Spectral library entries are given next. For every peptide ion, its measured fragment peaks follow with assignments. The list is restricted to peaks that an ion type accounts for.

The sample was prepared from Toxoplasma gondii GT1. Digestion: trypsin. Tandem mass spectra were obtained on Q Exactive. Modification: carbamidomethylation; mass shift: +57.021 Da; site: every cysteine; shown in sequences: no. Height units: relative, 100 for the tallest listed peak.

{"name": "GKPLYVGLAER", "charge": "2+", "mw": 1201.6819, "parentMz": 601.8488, "mz": [84.05, 84.08, 86.10, 102.06, 136.08, 169.10, 175.12, 183.15, 186.12, 211.14, 283.18, 374.21, 375.20, 473.28, 488.29, 509.29, 545.30, 644.37, 807.44, 920.52, 1017.57], "intensity": [9, 22, 32, 8, 21, 9, 17, 47, 26, 39, 4, 26, 7, 6, 6, 39, 50, 46, 100, 31, 88], "label": ["Imm-E-H2O", "Imm-K-NH3", "Imm-L/I", "Imm-E", "Imm-Y", "b2-NH3", "y1", "int. PL-CO", "b2", "int. PL", "b3", "int. PLY", "y3", "int. PLYV", "y4", "y9(2+)", "y5", "y6", "y7", "y8", "y9"]}
P(correct): 99%

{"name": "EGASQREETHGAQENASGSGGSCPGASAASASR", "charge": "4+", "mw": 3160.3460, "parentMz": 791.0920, "mz": [226.12, 313.15, 333.18, 420.22, 428.72, 437.72, 491.26, 517.74, 562.30, 649.32, 680.96, 691.30, 720.36, 755.83, 777.38, 803.84, 812.85, 813.35, 848.37, 856.43, 874.44, 882.89, 891.89, 892.38, 911.89, 920.39, 954.90, 955.41, 963.91, 983.42, 992.43, 1020.93, 1034.47, 1055.44, 1064.45, 1125.50, 1135.45, 1144.48], "intensity": [5, 3, 3, 8, 4, 42, 17, 8, 16, 29, 5, 3, 12, 6, 21, 3, 8, 8, 20, 4, 100, 6, 3, 6, 5, 10, 5, 4, 4, 5, 5, 12, 9, 22, 9, 5, 6, 5], "label": ["int. PGA", "int. PGAS", "y3", "y4", "y10-H2O(2+)", "y10(2+)", "y5", "y11(2+)", "y6", "y7", "b21(3+)", "b13(2+)", "y8", "b14(2+)", "y9", "b15-H2O(2+)", "b15(2+)", "b15(2+) M+1", "b16(2+)", "y10-H2O", "y10", "b17-H2O(2+)", "b17(2+)", "b17(2+) M+1", "b18-NH3(2+)", "b18(2+)", "y21(2+)", "b19-NH3(2+)", "b19(2+)", "b20-H2O(2+)", "b20(2+)", "b21(2+)", "y11", "b22-H2O(2+)", "b22(2+)", "b10", "b23-H2O(2+)", "b23(2+)"]}
P(correct): 99%